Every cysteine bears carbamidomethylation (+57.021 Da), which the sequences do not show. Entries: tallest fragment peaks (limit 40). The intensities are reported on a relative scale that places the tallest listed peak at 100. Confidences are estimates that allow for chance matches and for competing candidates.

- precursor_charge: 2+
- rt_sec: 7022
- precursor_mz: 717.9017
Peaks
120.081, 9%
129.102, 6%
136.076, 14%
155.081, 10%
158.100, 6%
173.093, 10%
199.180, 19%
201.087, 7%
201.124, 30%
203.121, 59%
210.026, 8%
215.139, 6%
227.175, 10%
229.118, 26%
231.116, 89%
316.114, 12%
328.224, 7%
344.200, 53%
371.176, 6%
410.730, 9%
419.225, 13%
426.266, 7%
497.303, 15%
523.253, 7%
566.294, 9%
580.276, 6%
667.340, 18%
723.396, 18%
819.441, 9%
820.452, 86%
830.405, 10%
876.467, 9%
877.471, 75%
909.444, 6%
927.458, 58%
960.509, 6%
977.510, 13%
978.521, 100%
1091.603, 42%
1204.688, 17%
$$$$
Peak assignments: 426.266 y3; 497.303 y4; 723.396 y6; 820.452 y7; 410.730 y7^2; 877.471 y8; 978.521 y9; 1091.603 y10; 1204.688 y11; 231.116 b2; 344.200 b3; 960.509 y9-H2O; 203.121 a2; 155.081 internal-GP; 173.093 internal-EA-CO; 199.180 internal-II-CO; 201.087 internal-EA; 215.139 internal-IT; 227.175 internal-II; 328.224 internal-IIT; 523.253 internal-PPEAQ; 120.081 immonium F
Suggested sequence: MVIITGPPEAQFK(+4.03)
Confidence: 0.99
Elemental formula: C66H103[2H]4N15O18S; Calculated monoisotopic mass: 1433.7890 Da; Precursor error: -0.1 ppm; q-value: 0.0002; Order taken from the database: M1-V2, P8-E9, Q11-K13

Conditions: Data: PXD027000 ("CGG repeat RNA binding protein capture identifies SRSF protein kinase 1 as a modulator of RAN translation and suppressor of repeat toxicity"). Sample: Homo sapiens. Recorded for this sample: strain: HEK293T; material: cells; extract: FLAG pull-down of PP7-tagged RNA. The protease here was trypsin. Spectra from Orbitrap Fusion, fragmentation method HCD.